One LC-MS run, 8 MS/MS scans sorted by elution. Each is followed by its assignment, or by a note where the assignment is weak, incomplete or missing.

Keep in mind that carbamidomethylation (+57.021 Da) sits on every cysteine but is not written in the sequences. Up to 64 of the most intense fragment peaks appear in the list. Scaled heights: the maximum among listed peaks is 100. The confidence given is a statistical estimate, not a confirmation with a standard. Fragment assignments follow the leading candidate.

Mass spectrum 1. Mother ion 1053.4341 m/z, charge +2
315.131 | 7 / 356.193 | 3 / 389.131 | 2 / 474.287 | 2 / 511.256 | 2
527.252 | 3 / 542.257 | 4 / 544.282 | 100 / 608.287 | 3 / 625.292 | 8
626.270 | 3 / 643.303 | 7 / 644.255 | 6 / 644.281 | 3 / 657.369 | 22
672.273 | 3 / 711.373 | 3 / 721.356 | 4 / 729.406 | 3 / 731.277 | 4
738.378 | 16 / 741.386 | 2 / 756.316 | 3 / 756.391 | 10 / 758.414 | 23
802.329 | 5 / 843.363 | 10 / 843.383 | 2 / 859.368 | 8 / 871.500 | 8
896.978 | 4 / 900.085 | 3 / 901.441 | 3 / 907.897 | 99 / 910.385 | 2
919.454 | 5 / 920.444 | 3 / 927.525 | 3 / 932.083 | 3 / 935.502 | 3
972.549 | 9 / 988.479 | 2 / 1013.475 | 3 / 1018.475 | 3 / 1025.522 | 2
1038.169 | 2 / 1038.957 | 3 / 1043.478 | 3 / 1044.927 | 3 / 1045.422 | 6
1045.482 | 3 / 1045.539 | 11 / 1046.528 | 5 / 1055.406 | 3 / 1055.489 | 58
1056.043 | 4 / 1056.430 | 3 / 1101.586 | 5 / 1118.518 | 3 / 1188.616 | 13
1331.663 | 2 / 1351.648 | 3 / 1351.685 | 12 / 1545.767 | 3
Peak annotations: y_7 (843.363) | y_9 +AV (1013.475) | y_16++ (859.368) | y_17++ +P (907.897) | b_3 +CMP (389.131) | b_6 +PSA (644.255) | b_7 +S (731.277) | b_8 +A (802.329) | precursor-NH3++ (1044.927) | precursor-NH3++ iso1 (1045.422)
Proposed sequence: CMPPSASAMCAVYDSMATR
Reliability: 90%

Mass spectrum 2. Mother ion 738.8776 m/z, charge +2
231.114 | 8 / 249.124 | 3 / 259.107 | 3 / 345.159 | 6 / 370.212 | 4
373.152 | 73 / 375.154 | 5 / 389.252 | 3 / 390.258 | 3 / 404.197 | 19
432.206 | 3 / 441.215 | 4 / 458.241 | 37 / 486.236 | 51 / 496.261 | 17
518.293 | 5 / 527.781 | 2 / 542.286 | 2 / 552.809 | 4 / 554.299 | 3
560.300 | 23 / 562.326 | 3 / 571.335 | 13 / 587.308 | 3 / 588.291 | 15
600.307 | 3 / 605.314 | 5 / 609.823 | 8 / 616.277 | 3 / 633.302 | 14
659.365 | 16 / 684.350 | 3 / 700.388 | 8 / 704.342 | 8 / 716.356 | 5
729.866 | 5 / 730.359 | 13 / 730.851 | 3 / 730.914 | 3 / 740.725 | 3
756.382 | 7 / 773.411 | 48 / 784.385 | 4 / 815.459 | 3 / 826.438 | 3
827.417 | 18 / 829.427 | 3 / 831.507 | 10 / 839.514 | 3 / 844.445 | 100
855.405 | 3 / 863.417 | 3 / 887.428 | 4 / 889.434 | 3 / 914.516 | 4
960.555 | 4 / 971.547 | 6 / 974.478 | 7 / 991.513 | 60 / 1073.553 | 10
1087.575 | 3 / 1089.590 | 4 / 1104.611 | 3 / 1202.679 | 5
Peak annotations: y_3 +PCK (404.197) | y_4 +R (560.300) | y_5 +V (659.365) | y_6 +N (773.411) | y_7 +A (844.445) | y_8 +F (991.513) | y_8++ (496.261) | y_9 +L (1104.611) | y_9++ (552.809) | y_10++ +N (609.823) | b_2 +[Gln->pyro-Glu]-QF (259.107) | b_3 +N (373.152) | b_4 +L (486.236) | b_5 +F (633.302) | b_6 +A (704.342) | b_9 +NVR (1073.553) | y_4-H2O (542.286) | y_6-NH3 (756.382) | y_7-NH3 (827.417) | y_8-NH3 (974.478) | y_9-NH3 (1087.575) | b_5-NH3 (616.277) | a_2 (231.114) | a_3 (345.159) | a_4 (458.241) | precursor-H2O++ (729.866) | precursor-NH3++ (730.359)
Proposed sequence: [Gln->pyro-Glu]-QFNLFANVRPCK
Reliability: 99%
Further peaks fit a co-eluting peptide: FKLEEPIYLLGR [z=2] - b_3 (389.252) | y_7 (831.507) | y_8 (960.555) | y_9 (1089.590) | y_10 (1202.679)

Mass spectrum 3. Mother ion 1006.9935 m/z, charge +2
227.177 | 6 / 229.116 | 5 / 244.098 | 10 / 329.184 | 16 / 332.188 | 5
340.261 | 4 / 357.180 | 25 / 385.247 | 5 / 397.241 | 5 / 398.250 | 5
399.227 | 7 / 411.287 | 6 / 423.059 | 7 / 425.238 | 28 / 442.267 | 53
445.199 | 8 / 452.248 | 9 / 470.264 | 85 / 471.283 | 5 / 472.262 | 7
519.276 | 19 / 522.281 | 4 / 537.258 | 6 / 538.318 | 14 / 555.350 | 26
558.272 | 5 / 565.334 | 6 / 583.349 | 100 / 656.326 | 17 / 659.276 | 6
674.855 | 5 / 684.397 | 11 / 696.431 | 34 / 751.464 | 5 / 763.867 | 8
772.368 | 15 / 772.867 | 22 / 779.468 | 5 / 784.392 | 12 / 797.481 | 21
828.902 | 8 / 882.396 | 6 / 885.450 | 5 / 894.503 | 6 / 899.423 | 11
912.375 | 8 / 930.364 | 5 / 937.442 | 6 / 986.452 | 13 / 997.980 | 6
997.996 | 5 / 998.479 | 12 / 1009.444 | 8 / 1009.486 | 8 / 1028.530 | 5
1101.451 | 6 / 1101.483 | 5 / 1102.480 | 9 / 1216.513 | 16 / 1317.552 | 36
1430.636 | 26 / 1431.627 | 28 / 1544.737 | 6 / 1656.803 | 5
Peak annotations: y_3 +WWK (519.276) | y_4 +H (656.326) | y_5 +Q (784.392) | y_6 +D (899.423) | y_7 +S (986.452) | y_8 +D (1101.483) | y_9 +D (1216.513) | y_10 +T (1317.552) | y_10++ (659.276) | y_11 +I (1430.636) | y_12++ +I (772.368) | y_13 +L (1656.803) | y_13++ (828.902) | y_14++ +I (885.450) | b_4 (357.180) | b_5 +L (470.264) | b_6 +I (583.349) | b_7 +I (696.431) | b_8 +T (797.481) | y_6-NH3 (882.396) | b_5-H2O (452.248) | b_6-H2O (565.334) | b_8-H2O (779.468) | b_9-H2O (894.503) | a_4 (329.184) | a_5 (442.267) | a_6 (555.350) | precursor-H2O++ (997.980) | precursor-NH3++ (998.479) | internal-IL (227.177) | internal-ILI (340.261) | internal-GDIL (399.227) | y_12++ iso1 (772.867) | y_11 iso1 (1431.627)
Proposed sequence: AGDILIITDDSDQHWWK
Reliability: 99%

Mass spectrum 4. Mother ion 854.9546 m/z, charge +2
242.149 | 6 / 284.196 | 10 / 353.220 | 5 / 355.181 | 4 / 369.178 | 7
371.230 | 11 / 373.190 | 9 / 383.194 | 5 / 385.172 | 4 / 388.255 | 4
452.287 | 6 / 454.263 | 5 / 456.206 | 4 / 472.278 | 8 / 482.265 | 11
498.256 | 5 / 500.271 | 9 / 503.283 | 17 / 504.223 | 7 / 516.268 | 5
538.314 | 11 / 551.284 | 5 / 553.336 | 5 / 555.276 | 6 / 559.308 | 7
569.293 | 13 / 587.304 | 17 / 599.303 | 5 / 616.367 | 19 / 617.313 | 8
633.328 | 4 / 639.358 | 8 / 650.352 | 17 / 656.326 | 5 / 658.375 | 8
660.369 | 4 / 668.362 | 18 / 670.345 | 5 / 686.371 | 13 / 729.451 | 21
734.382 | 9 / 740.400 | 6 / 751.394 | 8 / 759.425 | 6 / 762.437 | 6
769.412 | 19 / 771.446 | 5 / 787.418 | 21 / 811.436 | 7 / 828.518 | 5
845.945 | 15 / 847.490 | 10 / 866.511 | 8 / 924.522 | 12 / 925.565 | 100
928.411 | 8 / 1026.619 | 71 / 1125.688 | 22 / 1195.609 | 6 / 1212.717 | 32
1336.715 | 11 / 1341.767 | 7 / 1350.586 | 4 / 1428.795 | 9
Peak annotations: y_5 (639.358) | y_6 +T (740.400) | y_7 +A (811.436) | y_8 +L (924.522) | y_12 (1336.715) | y_13++ +M (734.382) | b_2 +QI (242.149) | b_3 +M (373.190) | b_3-H2O (355.181) | precursor-H2O++ (845.945)
Proposed sequence: QIMPDTVLATTPFFK
Reliability: 45%
Not ruled out: QIMPDTVIATTPFFK, 45%
Mass alone cannot separate the I and L versions.

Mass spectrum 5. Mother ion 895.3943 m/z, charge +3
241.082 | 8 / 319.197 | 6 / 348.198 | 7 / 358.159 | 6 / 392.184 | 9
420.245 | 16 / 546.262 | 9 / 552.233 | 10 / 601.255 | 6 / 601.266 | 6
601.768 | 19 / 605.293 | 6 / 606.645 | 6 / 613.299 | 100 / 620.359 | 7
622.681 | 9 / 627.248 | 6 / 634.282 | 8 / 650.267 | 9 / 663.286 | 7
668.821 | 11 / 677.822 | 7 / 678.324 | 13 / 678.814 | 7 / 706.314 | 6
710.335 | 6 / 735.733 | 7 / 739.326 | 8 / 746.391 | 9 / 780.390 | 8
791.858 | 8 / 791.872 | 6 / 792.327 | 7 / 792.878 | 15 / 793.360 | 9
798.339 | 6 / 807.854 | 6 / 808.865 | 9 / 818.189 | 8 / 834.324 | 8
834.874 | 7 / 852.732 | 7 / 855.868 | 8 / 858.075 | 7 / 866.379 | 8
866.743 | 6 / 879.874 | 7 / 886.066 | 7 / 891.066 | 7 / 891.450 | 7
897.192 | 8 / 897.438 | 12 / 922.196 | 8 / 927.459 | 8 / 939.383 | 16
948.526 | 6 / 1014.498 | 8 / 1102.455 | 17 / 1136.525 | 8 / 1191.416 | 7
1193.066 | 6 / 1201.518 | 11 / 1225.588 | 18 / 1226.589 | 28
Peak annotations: y_3 +ATK (319.197) | y_4 +T (420.245) | y_6 +LS (620.359) | y_7 +C (780.390) | y_8 +F (927.459) | y_11++ +PNA (605.293)
Proposed sequence: WFEEAYEYLDEPNAFCLSTATK
Reliability: 90%
Protein: pyridoxal 5'-phosphate synthase (EDS130_LOCUS17470, A0A813TNX0)

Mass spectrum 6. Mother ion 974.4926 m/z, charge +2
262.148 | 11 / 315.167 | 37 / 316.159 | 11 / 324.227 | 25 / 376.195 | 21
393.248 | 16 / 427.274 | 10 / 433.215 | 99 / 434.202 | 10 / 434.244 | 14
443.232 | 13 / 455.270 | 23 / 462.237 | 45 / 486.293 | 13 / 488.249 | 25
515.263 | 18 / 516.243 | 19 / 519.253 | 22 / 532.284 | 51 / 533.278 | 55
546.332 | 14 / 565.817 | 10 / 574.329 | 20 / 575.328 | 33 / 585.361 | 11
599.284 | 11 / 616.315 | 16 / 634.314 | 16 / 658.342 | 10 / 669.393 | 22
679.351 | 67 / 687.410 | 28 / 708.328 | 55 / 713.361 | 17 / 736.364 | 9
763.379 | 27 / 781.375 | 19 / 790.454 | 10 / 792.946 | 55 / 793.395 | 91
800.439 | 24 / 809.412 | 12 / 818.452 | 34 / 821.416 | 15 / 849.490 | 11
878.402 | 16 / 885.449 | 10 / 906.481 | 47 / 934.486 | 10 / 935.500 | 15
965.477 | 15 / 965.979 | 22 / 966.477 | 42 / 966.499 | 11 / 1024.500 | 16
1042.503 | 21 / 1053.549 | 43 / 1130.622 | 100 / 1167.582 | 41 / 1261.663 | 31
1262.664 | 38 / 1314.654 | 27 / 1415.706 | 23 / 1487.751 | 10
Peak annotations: y_2 +SR (262.148) | y_3 +N (376.195) | y_4 +G (433.215) | y_5 +V (532.284) | y_6 +F (679.351) | y_7 +N (793.395) | y_8 +L (906.481) | y_9 +F (1053.549) | y_10 +N (1167.582) | y_11 +F (1314.654) | y_12 +T (1415.706) | b_3 +SLN (315.167) | b_4 +F (462.237) | b_5 +A (533.278) | b_6 +T (634.314) | b_7 +F (781.375) | b_9 +NF (1042.503) | b_5-H2O (515.263) | b_5-NH3 (516.243) | b_6-H2O (616.315) | b_7-H2O (763.379) | b_8-NH3 (878.402) | b_9-H2O (1024.500) | precursor-H2O++ (965.477) | precursor-NH3++ (965.979) | internal-NFAT (434.202) | precursor-NH3++ iso1 (966.477)
Proposed sequence: SLNFATFNFLNFVGNSR
Reliability: 99%

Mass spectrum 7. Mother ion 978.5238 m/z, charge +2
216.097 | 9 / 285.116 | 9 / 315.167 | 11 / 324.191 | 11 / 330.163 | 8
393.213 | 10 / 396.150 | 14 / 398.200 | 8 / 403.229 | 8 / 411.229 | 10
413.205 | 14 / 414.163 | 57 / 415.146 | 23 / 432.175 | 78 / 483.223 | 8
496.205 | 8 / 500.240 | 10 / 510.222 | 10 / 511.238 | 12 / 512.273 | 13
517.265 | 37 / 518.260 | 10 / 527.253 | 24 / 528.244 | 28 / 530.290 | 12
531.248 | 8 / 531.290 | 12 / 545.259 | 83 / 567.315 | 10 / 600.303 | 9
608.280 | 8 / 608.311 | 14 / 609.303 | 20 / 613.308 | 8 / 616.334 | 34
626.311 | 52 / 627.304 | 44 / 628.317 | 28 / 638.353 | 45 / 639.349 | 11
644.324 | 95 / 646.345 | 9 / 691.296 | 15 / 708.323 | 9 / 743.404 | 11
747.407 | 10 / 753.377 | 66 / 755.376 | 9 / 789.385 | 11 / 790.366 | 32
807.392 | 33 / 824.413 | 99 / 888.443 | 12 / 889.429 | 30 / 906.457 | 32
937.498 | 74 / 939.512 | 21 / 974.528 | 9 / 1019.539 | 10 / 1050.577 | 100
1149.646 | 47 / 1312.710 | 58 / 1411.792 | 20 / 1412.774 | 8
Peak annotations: y_5 (567.315) | y_6 +A (638.353) | y_7 +D (753.377) | y_8 +A (824.413) | y_9 +I (937.498) | y_10 +I (1050.577) | y_11 +V (1149.646) | y_12 +Y (1312.710) | y_13 +V (1411.792) | b_2 +NT (216.097) | b_4 +SE (432.175) | b_5 +L (545.259) | b_6 +V (644.324) | b_7 +Y (807.392) | b_8 +V (906.457) | b_9 +I (1019.539) | b_3-H2O (285.116) | b_4-H2O (414.163) | b_4-NH3 (415.146) | b_5-H2O (527.253) | b_6-H2O (626.311) | b_6-NH3 (627.304) | b_7-H2O (789.385) | b_7-NH3 (790.366) | b_8-H2O (888.443) | b_8-NH3 (889.429) | a_5 (517.265) | a_6 (616.334) | internal-SEL (330.163)
Proposed sequence: NTSELVYVIIADAYSAVK
Reliability: 99%

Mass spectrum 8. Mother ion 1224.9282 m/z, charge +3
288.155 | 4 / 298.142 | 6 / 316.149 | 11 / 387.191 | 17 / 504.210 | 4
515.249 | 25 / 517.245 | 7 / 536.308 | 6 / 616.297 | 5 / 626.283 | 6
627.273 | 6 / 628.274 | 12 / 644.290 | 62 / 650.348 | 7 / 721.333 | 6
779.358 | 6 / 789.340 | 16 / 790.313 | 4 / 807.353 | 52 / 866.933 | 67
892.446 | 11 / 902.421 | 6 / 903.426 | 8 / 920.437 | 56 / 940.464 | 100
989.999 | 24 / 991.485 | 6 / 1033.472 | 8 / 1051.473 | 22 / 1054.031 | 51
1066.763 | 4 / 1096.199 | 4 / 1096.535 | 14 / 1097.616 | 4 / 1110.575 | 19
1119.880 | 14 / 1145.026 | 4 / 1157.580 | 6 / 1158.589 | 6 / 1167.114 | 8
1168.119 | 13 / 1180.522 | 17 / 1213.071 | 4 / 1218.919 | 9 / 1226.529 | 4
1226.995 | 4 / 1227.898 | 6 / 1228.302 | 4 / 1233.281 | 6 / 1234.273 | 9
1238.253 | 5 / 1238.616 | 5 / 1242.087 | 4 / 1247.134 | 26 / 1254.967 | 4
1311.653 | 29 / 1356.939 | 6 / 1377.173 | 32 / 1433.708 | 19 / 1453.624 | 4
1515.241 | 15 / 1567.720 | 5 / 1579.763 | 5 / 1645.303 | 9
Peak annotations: y_4 (536.308) | y_5 +N (650.348) | y_14++ (866.933) | y_15++ +F (940.464) | y_16++ +V (989.999) | y_17++ +Q (1054.031) | y_18++ +I (1110.575) | y_19++ +I (1167.114) | y_20++ +C (1247.134) | y_21++ +E (1311.653) | b_9 (1051.473) | b_10 +E (1180.522) | b_12 +CI (1453.624) | y_19-NH3++ (1158.589) | y_20-NH3++ (1238.616) | b_9-H2O (1033.472) | precursor-H2O+++ (1218.919)
Proposed sequence: DAIAQEYLM[Oxidation]ECIIQVFPDEYHLNTLNEFLK
Reliability: 90%

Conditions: This one is from Adineta vaga. Recorded for this sample: material: whole animal soluble protein extract. Proteolytic enzyme: trypsin. The mass spectrometer was timsTOF Pro.